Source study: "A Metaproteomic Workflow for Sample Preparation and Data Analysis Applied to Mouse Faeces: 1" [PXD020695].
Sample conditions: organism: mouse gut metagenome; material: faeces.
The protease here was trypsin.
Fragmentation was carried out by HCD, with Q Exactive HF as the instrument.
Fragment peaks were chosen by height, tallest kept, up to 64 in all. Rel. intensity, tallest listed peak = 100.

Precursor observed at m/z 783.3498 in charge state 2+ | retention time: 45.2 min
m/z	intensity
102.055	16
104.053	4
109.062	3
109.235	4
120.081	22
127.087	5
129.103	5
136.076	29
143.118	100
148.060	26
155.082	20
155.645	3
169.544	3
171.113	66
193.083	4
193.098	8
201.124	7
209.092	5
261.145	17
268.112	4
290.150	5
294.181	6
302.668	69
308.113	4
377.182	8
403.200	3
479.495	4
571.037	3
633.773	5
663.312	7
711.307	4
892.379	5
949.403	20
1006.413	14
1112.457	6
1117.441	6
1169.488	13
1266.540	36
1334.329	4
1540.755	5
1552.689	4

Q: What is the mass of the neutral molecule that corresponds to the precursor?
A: First m/z − 1.00728, then × 2: 1564.685 Da.

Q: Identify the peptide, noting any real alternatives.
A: GIEPGYGNDRDMIE (0.99)

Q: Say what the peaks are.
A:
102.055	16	E immonium
104.053	4	M immonium
109.062	3	unknown
109.235	4	unknown
120.081	22	unknown
127.087	5	int. PG-CO
129.103	5	unknown
136.076	29	Y immonium
143.118	100	a2
148.060	26	y1
155.082	20	int. PG
155.645	3	unknown
169.544	3	unknown
171.113	66	b2
193.083	4	unknown
193.098	8	unknown
201.124	7	unknown
209.092	5	unknown
261.145	17	y2
268.112	4	unknown
290.150	5	unknown
294.181	6	unknown
302.668	69	unknown
308.113	4	unknown
377.182	8	unknown
403.200	3	unknown
479.495	4	unknown
571.037	3	unknown
633.773	5	y11++
663.312	7	y5
711.307	4	unknown
892.379	5	y7
949.403	20	y8
1006.413	14	unknown
1112.457	6	y9
1117.441	6	unknown
1169.488	13	y10
1266.540	36	y11
1334.329	4	unknown
1540.755	5	unknown
1552.689	4	unknown